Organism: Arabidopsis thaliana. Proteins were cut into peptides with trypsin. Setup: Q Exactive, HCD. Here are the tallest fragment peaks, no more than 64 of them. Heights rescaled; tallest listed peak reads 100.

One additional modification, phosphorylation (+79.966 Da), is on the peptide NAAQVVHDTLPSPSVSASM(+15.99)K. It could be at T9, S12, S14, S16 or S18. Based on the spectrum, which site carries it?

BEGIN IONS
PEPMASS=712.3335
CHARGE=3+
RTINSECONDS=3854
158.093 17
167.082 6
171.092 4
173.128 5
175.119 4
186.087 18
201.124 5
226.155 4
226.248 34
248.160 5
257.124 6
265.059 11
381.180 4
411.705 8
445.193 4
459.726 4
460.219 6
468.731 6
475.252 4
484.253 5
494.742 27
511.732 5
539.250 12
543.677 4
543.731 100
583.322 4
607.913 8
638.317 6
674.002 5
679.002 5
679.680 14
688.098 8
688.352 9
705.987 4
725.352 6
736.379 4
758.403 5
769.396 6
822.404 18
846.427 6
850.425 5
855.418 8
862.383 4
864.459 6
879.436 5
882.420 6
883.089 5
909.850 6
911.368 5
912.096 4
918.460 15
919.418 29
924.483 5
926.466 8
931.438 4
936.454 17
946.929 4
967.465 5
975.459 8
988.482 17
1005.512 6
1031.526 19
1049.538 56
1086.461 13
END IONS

Site: S12. Peptide: NAAQVVHDTLPS(+79.97)PSVSASM(+15.99)K. The assignment to S12 agrees with y8++ at 411.705, y7 at 725.352 and y8 at 822.404, while the assignment to S14 does not. Ion(s) y10++ at 543.731, b9 at 936.454 and b10 at 1049.538: match for S12, no match for T9. On the basis of y8++ at 411.705, y5 at 539.250 and y8 at 822.404, the site that fits is S12, not S16.

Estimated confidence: very strong
Fragment annotation: 543.731 (y10++) | 1049.538 (b10) | 494.742 (y10-H3PO4++) | 1031.526 (b10-H2O) | 822.404 (y8) | 186.087 (b2) | 988.482 (y10-H3PO4) | 936.454 (b9) | 158.093 (a2) | 679.680 (p-H3PO4+++) | 1086.461 (y10) | 539.250 (y5) | 265.059 (internal PS(+79.97)) | 975.459 (y18++) | 926.466 (y18-H3PO4++) | 411.705 (y8++) | 460.219 (b9-NH3++) | 638.317 (y6) | 257.124 (b3) | 468.731 (b9++) | 725.352 (y7) | 758.403 (y8-CH4SO) | 511.732 (y10-CH4SO++) | 484.253 (b5) | 459.726 (b9-H2O++) | 583.322 (b6) | 475.252 (y5-CH4SO) | 381.180 (y3)